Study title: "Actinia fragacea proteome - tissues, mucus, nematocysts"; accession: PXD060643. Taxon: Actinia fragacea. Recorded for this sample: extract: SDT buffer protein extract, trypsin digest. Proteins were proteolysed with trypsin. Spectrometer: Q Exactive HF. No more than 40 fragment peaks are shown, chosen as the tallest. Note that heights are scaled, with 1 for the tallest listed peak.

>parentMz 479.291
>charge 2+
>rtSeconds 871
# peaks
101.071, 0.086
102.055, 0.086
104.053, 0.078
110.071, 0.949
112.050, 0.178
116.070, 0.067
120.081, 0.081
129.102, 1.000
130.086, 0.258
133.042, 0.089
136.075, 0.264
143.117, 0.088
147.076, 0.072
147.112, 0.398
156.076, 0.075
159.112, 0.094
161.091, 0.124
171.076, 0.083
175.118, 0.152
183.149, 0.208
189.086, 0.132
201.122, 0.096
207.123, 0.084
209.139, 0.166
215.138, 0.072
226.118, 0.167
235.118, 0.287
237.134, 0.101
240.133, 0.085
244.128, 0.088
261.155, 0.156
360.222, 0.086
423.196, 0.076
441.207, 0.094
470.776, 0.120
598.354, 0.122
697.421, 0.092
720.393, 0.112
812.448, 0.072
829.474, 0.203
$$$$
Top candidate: KGELGIVNK, 0.99
Molecular formula: C42H76N12O13 | Monoisotopic mass: 956.5655 Da | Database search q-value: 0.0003 | Neutral mass: 956.567 Da
Marked peaks: imm E at 102.06 | y_1-H2O at 129.10 | y_1-NH3 at 130.09 | y_1 at 147.11 | y_2-NH3 at 244.13 | y_2 at 261.16 | y_3 at 360.22 | p-NH3 2+ at 470.78 | b_6 at 598.35 | b_7 at 697.42 | y_8-NH3 at 812.45 | y_8 at 829.47